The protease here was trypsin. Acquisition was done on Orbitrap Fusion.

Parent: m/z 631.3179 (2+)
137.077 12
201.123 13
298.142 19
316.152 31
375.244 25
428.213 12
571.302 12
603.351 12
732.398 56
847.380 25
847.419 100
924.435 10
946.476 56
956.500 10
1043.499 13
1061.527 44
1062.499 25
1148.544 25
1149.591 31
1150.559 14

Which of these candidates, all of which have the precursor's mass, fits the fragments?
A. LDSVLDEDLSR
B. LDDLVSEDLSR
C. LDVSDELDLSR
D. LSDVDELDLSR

It's D: LSDVDELDLSR. b and y ions with a match: 4 for A, 1 for B, 4 for C and 8 for D.

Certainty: near certain
Identified fragments:
201.123	b2
298.142	b3-18
316.152	b3
603.351	y5
732.398	y6
847.419	y7
946.476	y8
1043.499	y9-18
1061.527	y9
1148.544	y10